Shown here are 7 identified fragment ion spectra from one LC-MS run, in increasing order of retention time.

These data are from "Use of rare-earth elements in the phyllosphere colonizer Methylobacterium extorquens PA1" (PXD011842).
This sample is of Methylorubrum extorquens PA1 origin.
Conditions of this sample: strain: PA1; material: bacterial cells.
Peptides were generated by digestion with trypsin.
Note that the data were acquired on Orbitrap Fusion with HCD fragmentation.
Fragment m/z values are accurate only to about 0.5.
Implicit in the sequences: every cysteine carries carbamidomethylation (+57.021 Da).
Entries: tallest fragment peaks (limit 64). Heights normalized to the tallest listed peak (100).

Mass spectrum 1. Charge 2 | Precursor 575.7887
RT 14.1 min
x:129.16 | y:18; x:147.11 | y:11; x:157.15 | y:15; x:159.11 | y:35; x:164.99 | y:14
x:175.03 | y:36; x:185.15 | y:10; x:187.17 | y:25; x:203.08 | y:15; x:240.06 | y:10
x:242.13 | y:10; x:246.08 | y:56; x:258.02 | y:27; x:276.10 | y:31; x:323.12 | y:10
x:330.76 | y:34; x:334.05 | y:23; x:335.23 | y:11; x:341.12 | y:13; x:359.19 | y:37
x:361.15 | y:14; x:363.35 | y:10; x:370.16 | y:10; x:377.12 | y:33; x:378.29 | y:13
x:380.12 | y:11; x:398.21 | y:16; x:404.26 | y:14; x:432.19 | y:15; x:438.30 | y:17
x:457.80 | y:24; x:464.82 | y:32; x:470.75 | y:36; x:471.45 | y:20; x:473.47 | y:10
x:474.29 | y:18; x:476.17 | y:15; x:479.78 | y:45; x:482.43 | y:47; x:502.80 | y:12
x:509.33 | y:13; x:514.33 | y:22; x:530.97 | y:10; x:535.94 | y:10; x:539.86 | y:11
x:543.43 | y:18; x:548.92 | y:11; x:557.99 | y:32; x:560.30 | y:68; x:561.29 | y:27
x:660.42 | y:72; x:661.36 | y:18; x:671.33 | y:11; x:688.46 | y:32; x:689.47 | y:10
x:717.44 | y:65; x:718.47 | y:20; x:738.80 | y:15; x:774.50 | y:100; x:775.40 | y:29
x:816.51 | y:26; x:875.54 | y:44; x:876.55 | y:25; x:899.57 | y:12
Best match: SSTTGGPSVTTR
Reliability: secure, 99%
Other candidates: -
Modified residues: none
Precursor mass error: +0.2 ppm
Fragment ions: y4 (476.17); y6 (660.42); y6++ (330.76); y7 (717.44); y8 (774.50); y9 (875.54); y9++ (438.30); b3-H2O (258.02); a2 (147.11); b2-H2O or y1-H2O (157.15); b2 or y1 (175.03); y2 or b3 (276.10); b4-H2O or y7++ (359.19); b4 or y3 (377.12); y6 13C (661.36); y7 13C (718.47); y8 13C (775.40); y9 13C (876.55)

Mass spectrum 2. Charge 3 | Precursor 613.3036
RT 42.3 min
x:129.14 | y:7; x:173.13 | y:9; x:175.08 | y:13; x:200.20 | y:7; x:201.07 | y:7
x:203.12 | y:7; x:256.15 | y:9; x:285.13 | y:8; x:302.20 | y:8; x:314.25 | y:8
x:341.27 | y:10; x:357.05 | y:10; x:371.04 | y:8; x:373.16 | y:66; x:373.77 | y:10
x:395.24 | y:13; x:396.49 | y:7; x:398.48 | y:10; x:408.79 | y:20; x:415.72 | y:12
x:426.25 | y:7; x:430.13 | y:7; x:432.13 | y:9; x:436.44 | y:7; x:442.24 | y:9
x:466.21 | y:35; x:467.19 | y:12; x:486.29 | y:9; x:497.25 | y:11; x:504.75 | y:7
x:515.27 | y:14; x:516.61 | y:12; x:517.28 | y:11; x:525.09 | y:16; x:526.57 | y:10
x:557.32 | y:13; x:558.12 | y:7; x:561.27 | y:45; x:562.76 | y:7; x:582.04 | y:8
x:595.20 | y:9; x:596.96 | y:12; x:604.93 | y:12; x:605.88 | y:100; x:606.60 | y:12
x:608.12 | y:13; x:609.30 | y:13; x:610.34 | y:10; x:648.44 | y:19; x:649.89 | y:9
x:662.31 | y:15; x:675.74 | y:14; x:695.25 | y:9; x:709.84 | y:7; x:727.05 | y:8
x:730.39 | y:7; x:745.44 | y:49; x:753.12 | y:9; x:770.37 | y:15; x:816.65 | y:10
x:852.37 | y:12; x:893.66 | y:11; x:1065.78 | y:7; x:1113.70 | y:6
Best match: AAITEAAPPAEAPSEDAAR
Reliability: secure, 99%
Other candidates: -
Modified residues: none
Precursor mass error: +2.0 ppm
Fragment ions: y1 (175.08); y4 (432.13); y5 (561.27); y6 (648.44); y7 (745.44); y7++ (373.16); y8 (816.65); y8++ (408.79); y11 (1113.70); y12++ (605.88); b3 (256.15); b4 (357.05); b5 (486.29); b10 (893.66); y12-H2O++ (596.96); b6 or y11++ (557.32)

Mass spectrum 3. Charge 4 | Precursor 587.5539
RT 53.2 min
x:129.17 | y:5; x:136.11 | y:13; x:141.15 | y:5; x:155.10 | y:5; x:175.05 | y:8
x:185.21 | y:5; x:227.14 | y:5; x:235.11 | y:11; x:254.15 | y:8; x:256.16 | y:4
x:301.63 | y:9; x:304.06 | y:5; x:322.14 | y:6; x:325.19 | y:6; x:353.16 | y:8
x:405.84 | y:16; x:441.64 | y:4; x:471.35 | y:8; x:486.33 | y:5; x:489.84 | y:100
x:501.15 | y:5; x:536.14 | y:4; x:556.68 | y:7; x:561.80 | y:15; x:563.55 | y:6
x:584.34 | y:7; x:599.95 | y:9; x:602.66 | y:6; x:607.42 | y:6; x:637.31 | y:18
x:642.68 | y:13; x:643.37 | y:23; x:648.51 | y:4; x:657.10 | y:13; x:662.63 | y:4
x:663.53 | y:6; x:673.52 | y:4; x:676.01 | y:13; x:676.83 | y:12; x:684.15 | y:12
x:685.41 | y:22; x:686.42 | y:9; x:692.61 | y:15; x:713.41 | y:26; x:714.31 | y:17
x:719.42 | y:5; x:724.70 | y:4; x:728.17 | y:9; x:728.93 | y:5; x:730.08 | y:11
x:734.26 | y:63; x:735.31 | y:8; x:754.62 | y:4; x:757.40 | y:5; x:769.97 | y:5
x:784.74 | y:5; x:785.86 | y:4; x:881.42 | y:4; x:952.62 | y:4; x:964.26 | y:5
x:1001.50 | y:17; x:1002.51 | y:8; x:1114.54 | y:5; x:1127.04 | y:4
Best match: FHDAIEPAPGVVLPEREDVEK
Reliability: secure, 99%
Other candidates: -
Modified residues: none
Precursor mass error: +0.4 ppm
Fragment ions: y8 (1001.50); y9 (1114.54); y10++ (607.42); y11++ (657.10); b4 (471.35); b5 (584.34); b6 (713.41); b7++ (405.84); b8 (881.42); y1-H2O (129.17); y6-H2O (757.40); b9++ or y13+++ (489.84); y12++ or a6 (685.41); y13++ or y20+++ (734.26); y8 13C (1002.51)

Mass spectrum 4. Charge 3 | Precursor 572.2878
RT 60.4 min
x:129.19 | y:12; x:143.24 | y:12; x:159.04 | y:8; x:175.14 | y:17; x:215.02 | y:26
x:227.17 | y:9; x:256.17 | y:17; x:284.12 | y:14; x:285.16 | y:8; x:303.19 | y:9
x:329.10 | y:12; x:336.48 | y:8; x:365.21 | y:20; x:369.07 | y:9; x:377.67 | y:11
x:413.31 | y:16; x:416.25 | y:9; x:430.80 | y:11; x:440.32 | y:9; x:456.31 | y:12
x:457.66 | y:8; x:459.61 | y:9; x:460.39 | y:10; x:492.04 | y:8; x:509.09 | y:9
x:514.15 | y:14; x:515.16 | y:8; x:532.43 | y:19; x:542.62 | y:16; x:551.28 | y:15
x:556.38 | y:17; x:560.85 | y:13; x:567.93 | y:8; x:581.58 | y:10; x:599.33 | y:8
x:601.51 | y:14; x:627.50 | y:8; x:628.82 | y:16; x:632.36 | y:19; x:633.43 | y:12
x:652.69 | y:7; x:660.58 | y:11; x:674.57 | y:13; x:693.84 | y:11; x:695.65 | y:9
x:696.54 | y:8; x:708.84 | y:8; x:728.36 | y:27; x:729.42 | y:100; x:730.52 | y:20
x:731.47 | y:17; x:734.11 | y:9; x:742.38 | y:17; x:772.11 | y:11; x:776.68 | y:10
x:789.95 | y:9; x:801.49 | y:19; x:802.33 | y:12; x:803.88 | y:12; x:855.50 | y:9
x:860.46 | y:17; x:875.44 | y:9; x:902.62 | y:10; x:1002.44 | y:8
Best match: NAVEAAGEIMPSEGLAR
Reliability: secure, 99%
Other candidates: -
Modified residues: none
Precursor mass error: +3.5 ppm
Fragment ions: y1 (175.14); y4 (416.25); y6 (632.36); y7 (729.42); y7++ (365.21); y8 (860.46); y8++ (430.80); b6 (556.38); b8 (742.38); b9 (855.50); y7 13C (730.52)

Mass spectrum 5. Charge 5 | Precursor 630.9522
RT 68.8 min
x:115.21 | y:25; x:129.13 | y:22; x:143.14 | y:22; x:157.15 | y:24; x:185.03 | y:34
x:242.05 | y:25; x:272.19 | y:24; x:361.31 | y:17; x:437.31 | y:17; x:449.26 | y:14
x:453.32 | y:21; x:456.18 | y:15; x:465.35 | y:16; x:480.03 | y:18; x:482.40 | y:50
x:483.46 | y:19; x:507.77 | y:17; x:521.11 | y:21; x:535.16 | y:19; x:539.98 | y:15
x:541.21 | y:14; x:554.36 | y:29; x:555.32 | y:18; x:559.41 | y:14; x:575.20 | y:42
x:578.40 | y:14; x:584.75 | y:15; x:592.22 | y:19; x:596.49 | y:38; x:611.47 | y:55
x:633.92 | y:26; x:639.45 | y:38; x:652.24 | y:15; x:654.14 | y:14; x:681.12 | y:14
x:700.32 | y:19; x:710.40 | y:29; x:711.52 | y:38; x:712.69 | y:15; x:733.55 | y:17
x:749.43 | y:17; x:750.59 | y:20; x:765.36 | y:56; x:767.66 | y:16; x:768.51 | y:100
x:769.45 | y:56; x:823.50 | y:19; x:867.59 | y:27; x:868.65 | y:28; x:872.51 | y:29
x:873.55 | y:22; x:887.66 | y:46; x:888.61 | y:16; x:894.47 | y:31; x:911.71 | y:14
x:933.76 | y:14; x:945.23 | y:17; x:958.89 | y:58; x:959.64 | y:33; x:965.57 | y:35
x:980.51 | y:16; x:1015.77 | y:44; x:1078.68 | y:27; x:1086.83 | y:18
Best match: AASGTKPNALQQPLKPSPELAAIVGDNPLPR
Reliability: secure, 99%
Other candidates: -
Modified residues: none
Precursor mass error: +1.6 ppm
Fragment ions: y2 (272.19); y4 (482.40); y5 (596.49); y6 (711.52); y7 (768.51); y8 (867.59); y9 (980.51); y16++ (823.50); y17++ (887.66); b2 (143.14); b10 (911.71); b19++ (958.89); b19+++ (639.45); y4-NH3 (465.35); y5-H2O (578.40); b8-NH3 (710.40); a2 (115.21); b18++ or b10-NH3 (894.47); y4 13C (483.46); y6 13C (712.69); y7 13C (769.45)

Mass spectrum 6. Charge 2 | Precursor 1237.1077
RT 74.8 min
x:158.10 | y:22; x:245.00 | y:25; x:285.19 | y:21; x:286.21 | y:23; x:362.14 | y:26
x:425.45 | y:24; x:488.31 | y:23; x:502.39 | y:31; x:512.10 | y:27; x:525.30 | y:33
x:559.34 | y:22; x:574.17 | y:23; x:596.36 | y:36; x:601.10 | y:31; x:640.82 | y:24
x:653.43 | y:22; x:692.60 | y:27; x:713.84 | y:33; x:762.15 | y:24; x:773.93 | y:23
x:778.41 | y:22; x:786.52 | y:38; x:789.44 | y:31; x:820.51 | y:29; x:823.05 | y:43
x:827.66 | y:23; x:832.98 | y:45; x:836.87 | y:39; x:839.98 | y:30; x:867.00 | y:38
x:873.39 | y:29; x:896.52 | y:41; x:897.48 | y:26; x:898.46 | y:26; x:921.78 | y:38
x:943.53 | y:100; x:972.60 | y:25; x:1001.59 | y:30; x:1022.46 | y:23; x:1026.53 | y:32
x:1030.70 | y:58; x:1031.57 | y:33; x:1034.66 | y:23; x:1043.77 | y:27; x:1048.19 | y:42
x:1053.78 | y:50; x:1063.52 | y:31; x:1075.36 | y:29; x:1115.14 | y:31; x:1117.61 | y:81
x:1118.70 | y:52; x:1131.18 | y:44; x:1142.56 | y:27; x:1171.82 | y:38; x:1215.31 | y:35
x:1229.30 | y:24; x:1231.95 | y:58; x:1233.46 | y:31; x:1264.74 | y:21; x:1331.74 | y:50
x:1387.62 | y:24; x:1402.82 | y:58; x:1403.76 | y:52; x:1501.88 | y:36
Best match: EGDEVSAGQVVATISSPETEAQLR
Reliability: probable, 90%
Other candidates: -
Modified residues: none
Precursor mass error: +1.2 ppm
Fragment ions: y8 (943.53); y9 (1030.70); y10 (1117.61); y12 (1331.74); y13 (1402.82); y14 (1501.88); b9 (873.39); b12 (1142.56); y1-NH3 (158.10); b3-NH3 (285.19); b10 or y19++ (972.60); y9 13C (1031.57); y10 13C (1118.70); y13 13C (1403.76)

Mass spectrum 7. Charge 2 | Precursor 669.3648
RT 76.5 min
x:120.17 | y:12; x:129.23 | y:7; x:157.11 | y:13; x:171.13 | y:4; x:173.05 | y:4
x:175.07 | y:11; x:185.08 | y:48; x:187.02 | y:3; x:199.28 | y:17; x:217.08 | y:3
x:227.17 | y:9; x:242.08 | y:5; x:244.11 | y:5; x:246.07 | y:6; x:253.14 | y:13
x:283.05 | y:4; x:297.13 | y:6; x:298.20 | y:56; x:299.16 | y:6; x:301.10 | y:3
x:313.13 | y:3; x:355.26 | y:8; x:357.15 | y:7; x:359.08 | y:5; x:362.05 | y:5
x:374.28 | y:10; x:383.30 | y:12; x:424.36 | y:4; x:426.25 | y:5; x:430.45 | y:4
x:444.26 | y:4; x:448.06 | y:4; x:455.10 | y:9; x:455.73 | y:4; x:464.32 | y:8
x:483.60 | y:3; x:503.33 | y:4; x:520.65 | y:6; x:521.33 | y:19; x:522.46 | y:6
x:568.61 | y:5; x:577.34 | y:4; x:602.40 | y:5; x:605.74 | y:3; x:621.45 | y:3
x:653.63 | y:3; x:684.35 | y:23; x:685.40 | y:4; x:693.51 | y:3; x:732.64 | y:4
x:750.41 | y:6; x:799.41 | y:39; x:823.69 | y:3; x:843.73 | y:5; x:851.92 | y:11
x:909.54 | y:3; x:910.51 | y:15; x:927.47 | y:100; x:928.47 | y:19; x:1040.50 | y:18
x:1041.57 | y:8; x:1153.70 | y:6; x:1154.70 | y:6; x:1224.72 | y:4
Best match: LALIQDYFQAR
Reliability: secure, 99%
Other candidates: -
Modified residues: none
Precursor mass error: +0.8 ppm
Fragment ions: y1 (175.07); y2 (246.07); y3 (374.28); y4 (521.33); y5 (684.35); y6 (799.41); y7 (927.47); y7++ (464.32); y8 (1040.50); y9 (1153.70); y9++ (577.34); y10 (1224.72); b2 (185.08); b3 (298.20); y3-NH3 (357.15); y4-H2O (503.33); a4 (383.30); a2 or y1-H2O (157.11); immonium F (120.17); y5 13C (685.40); y7 13C (928.47); y8 13C (1041.57)